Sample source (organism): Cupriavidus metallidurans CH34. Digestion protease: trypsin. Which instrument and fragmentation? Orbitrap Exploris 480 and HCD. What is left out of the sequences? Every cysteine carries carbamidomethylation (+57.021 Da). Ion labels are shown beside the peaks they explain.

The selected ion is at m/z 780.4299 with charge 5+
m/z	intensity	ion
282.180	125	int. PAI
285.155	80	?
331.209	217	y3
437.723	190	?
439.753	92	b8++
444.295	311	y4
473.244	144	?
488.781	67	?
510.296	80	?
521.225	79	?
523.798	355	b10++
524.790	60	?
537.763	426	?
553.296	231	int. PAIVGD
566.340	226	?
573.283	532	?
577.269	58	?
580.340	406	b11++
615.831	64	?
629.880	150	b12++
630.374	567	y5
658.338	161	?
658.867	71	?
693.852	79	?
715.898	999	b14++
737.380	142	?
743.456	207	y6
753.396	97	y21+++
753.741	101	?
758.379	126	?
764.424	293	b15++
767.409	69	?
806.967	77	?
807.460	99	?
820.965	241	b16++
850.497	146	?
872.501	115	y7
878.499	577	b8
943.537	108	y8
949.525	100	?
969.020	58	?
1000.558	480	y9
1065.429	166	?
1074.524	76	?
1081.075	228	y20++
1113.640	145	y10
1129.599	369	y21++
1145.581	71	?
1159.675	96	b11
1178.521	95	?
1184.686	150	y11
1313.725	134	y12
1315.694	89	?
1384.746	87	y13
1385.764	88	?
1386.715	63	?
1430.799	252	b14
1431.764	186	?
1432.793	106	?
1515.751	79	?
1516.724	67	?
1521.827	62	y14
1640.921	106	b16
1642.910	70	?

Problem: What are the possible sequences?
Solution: AGIFRPHVPAIVGDPLPPQSVIDHAEAIGAELWLVGR
Confidence in the match: very strong, 99%

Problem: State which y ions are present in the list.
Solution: y3, y4, y5, y6, y7, y8, y9, y10, y11, y12, y13, y14, y20 and y21.

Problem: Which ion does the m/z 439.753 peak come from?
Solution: The annotation at m/z 439.753 is b8++, which stands for the first 8 residues (AGIFRPHV), charge 2+.

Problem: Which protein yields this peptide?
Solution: Dihydrofolate synthase/folylpolyglutamate synthase (folC, Q1LKI6), residues 186 to 222.

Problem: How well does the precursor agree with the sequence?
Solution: Calculated m/z 780.4283 implies an error of +2.0 ppm.